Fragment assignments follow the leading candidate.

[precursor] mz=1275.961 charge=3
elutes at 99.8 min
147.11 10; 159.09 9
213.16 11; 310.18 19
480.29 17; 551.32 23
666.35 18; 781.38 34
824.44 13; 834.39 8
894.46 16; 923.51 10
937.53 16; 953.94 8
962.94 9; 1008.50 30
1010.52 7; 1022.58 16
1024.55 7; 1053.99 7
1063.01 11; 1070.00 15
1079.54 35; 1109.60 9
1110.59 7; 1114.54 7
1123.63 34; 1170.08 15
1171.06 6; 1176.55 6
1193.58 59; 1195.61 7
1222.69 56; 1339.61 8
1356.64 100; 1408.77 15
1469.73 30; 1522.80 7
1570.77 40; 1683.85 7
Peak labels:
- 1356.64: y(12)
- 1193.58: y(11)
- 1222.69: b(11)
- 1570.77: y(14)
- 1079.54: y(10)
- 781.38: y(7)
- 1123.63: b(10)
- 1469.73: y(13)
- 1008.50: y(9)
- 551.32: y(5)
- 310.18: y(2)
- 666.35: y(6)
- 480.29: y(4)
- 937.53: b(8)
- 894.46: y(8)
- 1170.08: b(21)-H2O²⁺
- 1408.77: b(12)
- 824.44: b(7)
- 1063.01: b(19)-H2O²⁺
- 147.11: y(1)
- 159.09: immonium W
- 1339.61: y(12)-NH3
- 1683.85: y(15)
- 1522.80: b(13)
- 1024.55: b(9)
- 1176.55: y(11)-NH3
First choice: LSPNQQRISVVWNDDDSSTLTIYNANIDDAGIYK
Assignment confidence: 99%
Other candidates: nothing close
Mods: none
Share of listed intensity explained: 83%
Protein: Neural cell adhesion molecule 1 (Ncam1, P13595)
Position in protein: 62-95
Organism: Mus musculus
Observed mass: 3824.861 Da

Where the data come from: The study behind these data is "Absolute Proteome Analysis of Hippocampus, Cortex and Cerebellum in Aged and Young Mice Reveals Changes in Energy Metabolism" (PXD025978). The sample was obtained from Mus musculus. Recorded for this sample: strain: C57BL/10J; extract: SDS lysate, MED FASP LysC and trypsin digest. Protease used: trypsin. Instrument = Q Exactive HF; fragmentation = HCD.